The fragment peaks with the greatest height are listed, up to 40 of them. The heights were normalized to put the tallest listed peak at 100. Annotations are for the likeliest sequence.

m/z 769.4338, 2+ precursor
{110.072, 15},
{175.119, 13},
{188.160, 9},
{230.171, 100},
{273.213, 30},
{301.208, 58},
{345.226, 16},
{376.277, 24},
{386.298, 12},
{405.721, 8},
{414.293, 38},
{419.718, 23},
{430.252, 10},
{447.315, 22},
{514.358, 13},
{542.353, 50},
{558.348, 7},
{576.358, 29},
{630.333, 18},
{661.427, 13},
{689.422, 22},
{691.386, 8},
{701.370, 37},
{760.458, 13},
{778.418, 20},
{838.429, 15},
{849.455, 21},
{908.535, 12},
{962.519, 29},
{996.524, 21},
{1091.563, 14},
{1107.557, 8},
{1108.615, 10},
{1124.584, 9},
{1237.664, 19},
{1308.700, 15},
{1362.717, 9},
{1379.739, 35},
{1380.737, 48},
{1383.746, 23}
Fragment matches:
y1 +R	175.12
y3 +GL	345.23
y8	908.54
y10 +AE	1108.62
y11 +E	1237.66
b1 +(tmt)-A	301.21
b2 +E	430.25
b4 +AE	630.33
b5 +A	701.37
b6 +H	838.43
b6²⁺	419.72
a1	273.21
Imm-H	110.07
whole tag	230.17
Top hit: (tmt)-AEAEAHILEGLR
Confidence in the match: 95%
Runners-up: none
Mods: a TMT 6/10/11-plex tag on the N-terminus; Elemental formula: C64[13C]4H113N18[15N]O21; Monoisotopic mass: 1536.8463 Da; Explained intensity: 42%; Bonds covered: 7 of 11; Precursor neutral mass: 1536.853 Da; Stretches of unproven order: A3-E4, I7-E9, G10-L11
Further peaks fit a co-eluting peptide: (tmt)-ALQFASDEAK(tmt), 2+, precursor 769.44. Ions: y1 376.28, b2 414.29, y2 447.32, b3 542.35, y3 576.36, b4 689.42, y4 691.39, b5 760.46, y5 778.42, y6 849.46, b7 962.52, y7 996.52, b8 1091.56, y8 1124.58

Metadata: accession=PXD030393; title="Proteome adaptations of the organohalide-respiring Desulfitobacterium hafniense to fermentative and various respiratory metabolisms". Sampled organism(s): Desulfitobacterium hafniense DCB-2. Experimental condition: strain: DCB-2; material: cells; extract: OFF-Gel peptide fraction; fraction: 02. Enzyme: trypsin. Note that the data were acquired on Orbitrap Fusion Lumos with HCD fragmentation.